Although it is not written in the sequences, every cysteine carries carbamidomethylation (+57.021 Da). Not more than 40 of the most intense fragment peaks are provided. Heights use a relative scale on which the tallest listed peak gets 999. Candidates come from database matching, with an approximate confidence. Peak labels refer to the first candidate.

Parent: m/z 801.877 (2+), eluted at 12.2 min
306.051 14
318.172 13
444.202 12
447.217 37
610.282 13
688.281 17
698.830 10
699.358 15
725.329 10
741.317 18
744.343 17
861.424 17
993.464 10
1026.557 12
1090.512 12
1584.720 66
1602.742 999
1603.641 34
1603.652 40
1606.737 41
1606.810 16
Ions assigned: [(318.172, "y3 +NGK"), (447.217, "y4 +E"), (610.282, "y5 +Y"), (741.317, "y6 +M"), (688.281, "y11^2"), (699.358, "b6"), (993.464, "b8 +YM"), (1602.742, "prec")]
Candidates, best first:
#1 KVENLDYMYENGK [probable, 90%]
Formula: C70H107N17O24S
Cleavages seen: 6 of 12
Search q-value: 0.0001
Source protein: Nucleoporin NDC1 (NDC1, P32500)
Residues: 361-373
Precursor neutral mass: 1601.739 Da
Residues whose order the peaks leave open: K1-V2, E3-D6, N11-K13

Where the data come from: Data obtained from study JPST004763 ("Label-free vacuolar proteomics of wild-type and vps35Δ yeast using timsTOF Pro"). Sample from Saccharomyces cerevisiae. Recorded for this sample: strain: BY4741; material: isolated vacuoles; genotype: vps35 deletion; time: stationary phase. Protein cleavage by trypsin. Data were collected on timsTOF Pro.